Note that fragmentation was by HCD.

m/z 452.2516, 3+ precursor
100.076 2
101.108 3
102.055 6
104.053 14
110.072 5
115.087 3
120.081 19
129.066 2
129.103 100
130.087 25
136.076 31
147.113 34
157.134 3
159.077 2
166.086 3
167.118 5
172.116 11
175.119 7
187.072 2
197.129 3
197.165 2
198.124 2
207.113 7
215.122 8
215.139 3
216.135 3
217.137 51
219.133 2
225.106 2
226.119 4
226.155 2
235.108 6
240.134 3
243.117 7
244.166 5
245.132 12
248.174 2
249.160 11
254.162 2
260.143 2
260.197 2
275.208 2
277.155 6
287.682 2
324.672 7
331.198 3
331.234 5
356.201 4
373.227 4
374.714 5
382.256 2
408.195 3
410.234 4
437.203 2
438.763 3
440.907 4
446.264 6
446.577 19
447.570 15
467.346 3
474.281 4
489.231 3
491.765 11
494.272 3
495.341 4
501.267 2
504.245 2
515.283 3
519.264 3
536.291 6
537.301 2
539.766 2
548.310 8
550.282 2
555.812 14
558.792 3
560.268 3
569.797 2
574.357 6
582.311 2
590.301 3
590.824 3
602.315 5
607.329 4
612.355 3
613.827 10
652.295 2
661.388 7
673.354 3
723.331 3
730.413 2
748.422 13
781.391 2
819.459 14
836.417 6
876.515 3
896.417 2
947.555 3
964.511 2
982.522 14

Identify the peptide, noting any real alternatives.
KMIYASSKDAIK
Confidence in the match: 99%

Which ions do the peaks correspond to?
101.11: a1, 104.05: imm M, 129.10: y1-H2O, 130.09: y1-NH3, 136.08: imm Y, 147.11: y1, 159.08: internal AS, 187.07: internal DA, 198.12: internal SK-H2O, 207.11: internal YA-CO, 215.12: y4-NH3²⁺, 216.14: internal SK, 217.14: internal MI-CO, 235.11: internal YA, 243.12: b2-NH3, 245.13: internal MI, 249.16: internal IY-CO, 260.14: b2, 260.20: y2, 277.16: internal IY, 287.68: y5²⁺, 331.20: y6²⁺, 331.23: y3, 356.20: b3-NH3, 373.23: b3, 374.71: y7²⁺, 408.20: internal MIY, 410.23: y8²⁺, 446.26: y4, 446.58: precursor-NH3³⁺, 491.77: y9²⁺, 504.25: b9-NH3²⁺, 519.26: b4-NH3, 536.29: b4, 539.77: b10-NH3²⁺, 548.31: y10²⁺, 574.36: y5, 590.30: b5-NH3, 607.33: b5, 613.83: y11²⁺, 661.39: y6, 730.41: y7-H2O, 748.42: y7, 781.39: b7, 819.46: y8, 964.51: y9-H2O, 982.52: y9